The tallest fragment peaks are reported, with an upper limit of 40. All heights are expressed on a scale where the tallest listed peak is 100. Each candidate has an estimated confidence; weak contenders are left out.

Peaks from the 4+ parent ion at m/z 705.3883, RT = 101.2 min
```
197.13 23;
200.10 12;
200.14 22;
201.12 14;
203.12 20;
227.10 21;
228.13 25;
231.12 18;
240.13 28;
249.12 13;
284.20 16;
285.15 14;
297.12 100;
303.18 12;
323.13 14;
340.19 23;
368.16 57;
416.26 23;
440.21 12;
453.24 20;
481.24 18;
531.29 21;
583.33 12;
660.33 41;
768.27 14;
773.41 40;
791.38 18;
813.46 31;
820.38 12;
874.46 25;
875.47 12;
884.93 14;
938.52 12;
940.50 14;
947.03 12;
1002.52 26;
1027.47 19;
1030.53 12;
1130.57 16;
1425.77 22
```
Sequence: EGQALVAEKPELKPVVQQTLEDLQR [0.90]
PTMs: none
Elemental formula: C123H208N34O41
Error: +0.2 ppm
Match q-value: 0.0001
Species: Dicentrarchus labrax
Measured neutral mass: 2817.524 Da
Peak labels: internal-PV 197.13 | internal-QA 200.10 | internal-VQ-CO 200.14 | internal-PE 227.10 | internal-VQ 228.13 | internal-ALV 284.20 | b3-H2O 297.12 | y2 303.18 | internal-PEL 340.19 | b4-H2O 368.16 | y3 416.26 | b5-H2O 481.24 | y4 531.29 | y5 660.33 | y6 773.41 | y7 874.46 | y16-NH3^2 938.52 | y16^2 947.03 | y8 1002.52 | y9 1130.57 | y12 1425.77

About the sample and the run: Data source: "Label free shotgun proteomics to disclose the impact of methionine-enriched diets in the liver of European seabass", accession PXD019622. Sample organism: Dicentrarchus labrax. Peptides were generated by digestion with trypsin. The instrument in this experiment was Q Exactive.